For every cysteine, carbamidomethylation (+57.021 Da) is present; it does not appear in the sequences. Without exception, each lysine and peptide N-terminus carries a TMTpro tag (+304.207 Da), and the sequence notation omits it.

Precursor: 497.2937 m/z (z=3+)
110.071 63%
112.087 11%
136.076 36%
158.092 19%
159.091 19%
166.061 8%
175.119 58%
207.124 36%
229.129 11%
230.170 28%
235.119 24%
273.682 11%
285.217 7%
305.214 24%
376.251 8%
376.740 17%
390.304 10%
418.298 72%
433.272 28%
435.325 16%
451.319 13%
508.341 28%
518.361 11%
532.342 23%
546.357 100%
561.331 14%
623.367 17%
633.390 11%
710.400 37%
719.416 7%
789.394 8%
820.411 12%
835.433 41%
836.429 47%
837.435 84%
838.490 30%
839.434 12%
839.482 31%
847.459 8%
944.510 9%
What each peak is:
- H immonium, 110.071
- whole tag, 305.214
- a1, 390.304
- b1, 418.298
- y1, 451.319
- y2, 508.341
- a2, 518.361
- b2, 546.357
- y3, 623.367
- y4, 710.400
- y5, 847.459
- y6, 944.510
Best match: LQPHSN(deam)GK, probability 99%
Modified residues: deamidation on N6; Calculated monoisotopic mass: 1488.8546 Da; Precursor error: +3.1 ppm; Measured neutral mass: 1488.859 Da; Order taken from the database: none

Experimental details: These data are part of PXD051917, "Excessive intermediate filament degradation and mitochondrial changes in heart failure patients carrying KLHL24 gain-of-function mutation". Sampled organism(s): Homo sapiens. Proteins were cut into peptides with trypsin. Spectra were recorded on Orbitrap Exploris 480 using HCD fragmentation.